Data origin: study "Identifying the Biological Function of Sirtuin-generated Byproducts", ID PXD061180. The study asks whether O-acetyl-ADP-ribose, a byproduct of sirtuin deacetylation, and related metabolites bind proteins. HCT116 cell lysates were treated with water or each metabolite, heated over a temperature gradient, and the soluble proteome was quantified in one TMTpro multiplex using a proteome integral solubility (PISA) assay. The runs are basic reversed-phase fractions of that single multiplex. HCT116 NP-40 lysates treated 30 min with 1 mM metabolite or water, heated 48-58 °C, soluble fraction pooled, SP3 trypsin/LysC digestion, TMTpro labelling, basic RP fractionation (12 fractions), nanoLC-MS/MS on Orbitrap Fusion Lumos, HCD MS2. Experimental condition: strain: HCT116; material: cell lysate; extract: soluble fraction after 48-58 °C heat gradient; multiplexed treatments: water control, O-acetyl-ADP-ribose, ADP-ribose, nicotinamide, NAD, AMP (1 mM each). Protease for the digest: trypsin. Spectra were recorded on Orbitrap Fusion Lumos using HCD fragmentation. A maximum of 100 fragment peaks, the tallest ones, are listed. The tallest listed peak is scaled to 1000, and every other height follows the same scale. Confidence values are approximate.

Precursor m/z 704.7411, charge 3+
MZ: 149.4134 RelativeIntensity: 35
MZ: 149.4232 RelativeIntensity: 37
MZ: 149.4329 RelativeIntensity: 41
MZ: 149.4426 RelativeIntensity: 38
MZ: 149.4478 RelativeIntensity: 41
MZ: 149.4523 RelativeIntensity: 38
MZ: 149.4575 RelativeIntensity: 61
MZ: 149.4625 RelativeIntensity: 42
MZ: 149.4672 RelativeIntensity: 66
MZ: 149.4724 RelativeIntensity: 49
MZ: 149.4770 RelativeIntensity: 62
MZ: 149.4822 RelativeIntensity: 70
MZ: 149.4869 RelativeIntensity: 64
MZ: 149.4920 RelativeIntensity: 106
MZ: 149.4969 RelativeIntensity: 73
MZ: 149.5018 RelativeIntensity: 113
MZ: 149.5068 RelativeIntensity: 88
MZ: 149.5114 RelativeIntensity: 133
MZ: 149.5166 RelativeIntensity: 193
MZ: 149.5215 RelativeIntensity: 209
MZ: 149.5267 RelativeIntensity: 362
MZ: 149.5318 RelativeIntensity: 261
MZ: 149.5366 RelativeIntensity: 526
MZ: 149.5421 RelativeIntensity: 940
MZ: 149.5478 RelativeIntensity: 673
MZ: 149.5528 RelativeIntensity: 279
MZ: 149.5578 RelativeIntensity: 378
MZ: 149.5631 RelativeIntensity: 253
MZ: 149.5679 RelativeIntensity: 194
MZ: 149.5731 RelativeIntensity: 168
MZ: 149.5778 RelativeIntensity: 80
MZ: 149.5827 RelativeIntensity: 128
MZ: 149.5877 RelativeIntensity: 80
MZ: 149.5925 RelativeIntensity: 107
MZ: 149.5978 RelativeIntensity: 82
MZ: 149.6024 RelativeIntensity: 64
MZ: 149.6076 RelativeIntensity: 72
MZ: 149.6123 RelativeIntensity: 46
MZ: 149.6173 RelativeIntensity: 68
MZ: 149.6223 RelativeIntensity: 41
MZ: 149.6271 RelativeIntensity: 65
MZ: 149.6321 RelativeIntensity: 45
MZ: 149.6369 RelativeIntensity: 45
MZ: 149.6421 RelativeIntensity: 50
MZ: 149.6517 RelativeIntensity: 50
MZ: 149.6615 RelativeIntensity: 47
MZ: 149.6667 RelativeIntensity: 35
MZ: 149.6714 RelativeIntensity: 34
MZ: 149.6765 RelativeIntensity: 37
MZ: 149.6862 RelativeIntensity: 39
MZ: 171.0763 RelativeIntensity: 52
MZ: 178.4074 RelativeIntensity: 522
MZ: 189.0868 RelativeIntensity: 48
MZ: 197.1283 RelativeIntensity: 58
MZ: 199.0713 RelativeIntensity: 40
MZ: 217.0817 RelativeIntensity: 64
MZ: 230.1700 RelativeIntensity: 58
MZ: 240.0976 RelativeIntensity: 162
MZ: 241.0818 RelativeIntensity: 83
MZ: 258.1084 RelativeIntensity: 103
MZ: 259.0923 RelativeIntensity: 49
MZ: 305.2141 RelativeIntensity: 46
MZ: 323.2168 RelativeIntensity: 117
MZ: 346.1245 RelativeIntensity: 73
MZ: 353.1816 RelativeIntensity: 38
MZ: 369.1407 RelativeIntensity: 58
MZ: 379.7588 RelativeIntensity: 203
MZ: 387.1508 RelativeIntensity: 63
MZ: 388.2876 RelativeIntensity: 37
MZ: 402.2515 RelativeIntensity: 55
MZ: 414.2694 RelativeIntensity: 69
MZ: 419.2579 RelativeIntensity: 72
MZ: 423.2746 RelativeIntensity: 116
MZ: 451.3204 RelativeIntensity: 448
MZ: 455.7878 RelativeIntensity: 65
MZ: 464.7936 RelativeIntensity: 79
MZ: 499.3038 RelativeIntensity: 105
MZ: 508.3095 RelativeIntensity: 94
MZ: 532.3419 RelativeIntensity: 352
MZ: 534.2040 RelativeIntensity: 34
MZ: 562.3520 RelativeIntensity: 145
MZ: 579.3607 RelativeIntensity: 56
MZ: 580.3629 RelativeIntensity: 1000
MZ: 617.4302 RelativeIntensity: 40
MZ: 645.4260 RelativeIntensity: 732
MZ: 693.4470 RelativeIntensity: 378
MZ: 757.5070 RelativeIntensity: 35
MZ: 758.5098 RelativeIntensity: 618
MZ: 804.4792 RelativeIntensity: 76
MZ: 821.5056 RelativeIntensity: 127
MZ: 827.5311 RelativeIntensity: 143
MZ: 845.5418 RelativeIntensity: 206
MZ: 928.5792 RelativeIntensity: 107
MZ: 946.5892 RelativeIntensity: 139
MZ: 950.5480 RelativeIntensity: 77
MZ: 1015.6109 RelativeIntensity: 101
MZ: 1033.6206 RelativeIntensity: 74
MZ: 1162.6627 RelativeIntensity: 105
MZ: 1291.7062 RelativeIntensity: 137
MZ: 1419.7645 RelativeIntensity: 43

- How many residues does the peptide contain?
  It has 13 residues.

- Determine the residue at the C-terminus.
  K, that is, lysine.

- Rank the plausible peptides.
  [+304.2071]-NLLLSTSEEQIEK[+304.2071] (99%)

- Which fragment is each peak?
  451.3204	y1
580.3629	y2
693.4470	y3
821.5056	y4
950.5480	y5
419.2579	b1
532.3419	b2
645.4260	b3
758.5098	b4
845.5418	b5
946.5892	b6
1033.6206	b7
1162.6627	b8
1291.7062	b9
1419.7645	b10
562.3520	y2-H2O
804.4792	y4-NH3
402.2515	y4-H2O(2+)
827.5311	b5-H2O
928.5792	b6-H2O
1015.6109	b7-H2O
617.4302	a3
346.1245	internal SEE
369.1407	internal EEQ-H2O
387.1508	internal EEQ
305.2141	whole tag

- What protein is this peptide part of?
  Interferon alpha/beta receptor 1 (IFNAR1, P17181), residues 489 to 501.

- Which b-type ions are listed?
  b1, b2, b3, b4, b5, b6, b7, b8, b9 and b10.

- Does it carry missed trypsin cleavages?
  Count: 0.

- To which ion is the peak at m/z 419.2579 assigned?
  That's b1 at m/z 419.2579, in other words the first residue (N), charge 1+.